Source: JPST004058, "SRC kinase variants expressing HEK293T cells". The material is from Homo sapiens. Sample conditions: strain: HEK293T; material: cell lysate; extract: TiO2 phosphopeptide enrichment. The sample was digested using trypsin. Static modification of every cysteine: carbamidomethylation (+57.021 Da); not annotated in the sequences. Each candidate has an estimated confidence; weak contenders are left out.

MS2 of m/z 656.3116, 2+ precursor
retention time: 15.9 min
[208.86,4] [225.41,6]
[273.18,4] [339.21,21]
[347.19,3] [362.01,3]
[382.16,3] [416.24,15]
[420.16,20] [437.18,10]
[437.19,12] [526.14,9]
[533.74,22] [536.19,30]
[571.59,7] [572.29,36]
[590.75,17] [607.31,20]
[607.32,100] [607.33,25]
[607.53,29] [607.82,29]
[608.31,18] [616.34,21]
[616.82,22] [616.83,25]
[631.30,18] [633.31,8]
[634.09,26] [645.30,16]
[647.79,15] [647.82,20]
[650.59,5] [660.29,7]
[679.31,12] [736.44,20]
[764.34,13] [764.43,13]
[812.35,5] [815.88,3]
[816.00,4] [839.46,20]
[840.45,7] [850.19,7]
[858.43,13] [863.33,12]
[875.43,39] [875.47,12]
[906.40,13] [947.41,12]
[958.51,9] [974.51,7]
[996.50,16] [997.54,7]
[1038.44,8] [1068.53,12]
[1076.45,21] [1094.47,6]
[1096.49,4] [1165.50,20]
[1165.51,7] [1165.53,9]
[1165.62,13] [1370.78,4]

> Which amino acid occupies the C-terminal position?
Lysine, i.e. K.

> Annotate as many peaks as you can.
mz,ion
339.21,b3-H3PO4
437.19,b3
607.32,p-H3PO4++
633.31,b5
647.79,p-NH3++
679.31,y6
875.43,y8
996.50,b9-H3PO4
1038.44,y9-H2O
1094.47,b9
1165.51,b10

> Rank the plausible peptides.
VRT[Phospho]PVMNSEAK
Conf.: 99%
Also possible: n/a

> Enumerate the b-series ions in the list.
b3, b5, b9 and b10.

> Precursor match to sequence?
+2.5 ppm, based on a calculated m/z of 656.3100.

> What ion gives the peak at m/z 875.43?
The peak at m/z 875.43 comes from y8, that is, the last 8 residues (PVMNSEAK), charge 1+.

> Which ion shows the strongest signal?
The signal at m/z 607.32 is annotated p-H3PO4++: the whole peptide after loss of phosphoric acid.